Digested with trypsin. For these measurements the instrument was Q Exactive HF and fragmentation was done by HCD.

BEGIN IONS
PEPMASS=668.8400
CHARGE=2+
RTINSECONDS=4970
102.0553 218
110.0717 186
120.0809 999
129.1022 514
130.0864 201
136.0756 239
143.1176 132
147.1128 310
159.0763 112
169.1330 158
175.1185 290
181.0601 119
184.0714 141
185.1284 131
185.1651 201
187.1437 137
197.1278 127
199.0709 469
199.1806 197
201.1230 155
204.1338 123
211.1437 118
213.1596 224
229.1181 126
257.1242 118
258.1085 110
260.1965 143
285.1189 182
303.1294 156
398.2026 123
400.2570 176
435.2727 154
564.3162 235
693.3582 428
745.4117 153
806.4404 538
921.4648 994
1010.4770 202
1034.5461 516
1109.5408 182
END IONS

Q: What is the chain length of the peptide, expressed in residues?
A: Length: 12 residues.

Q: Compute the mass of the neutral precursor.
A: The neutral mass is 1335.665 Da, from (m/z − 1.00728) × 2.

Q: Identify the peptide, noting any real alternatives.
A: GSGTLDLEEFLR
Assignment confidence: confident
Could also be: -

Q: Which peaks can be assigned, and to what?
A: {"y1": 175.12, "y3": 435.27, "y4": 564.32, "y5": 693.36, "y6": 806.44, "y7": 921.46, "y8": 1034.55, "b4": 303.13, "b3-H2O": 184.07, "b4-H2O": 285.12, "b5-H2O": 398.20, "internal GT": 159.08, "internal LD-CO": 201.12, "internal LD": 229.12, "immonium E": 102.06, "immonium F": 120.08}

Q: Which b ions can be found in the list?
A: b4.

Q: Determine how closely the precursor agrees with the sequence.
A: We calculate m/z 668.8408, so the error is -1.2 ppm.

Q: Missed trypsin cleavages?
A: No missed cleavages.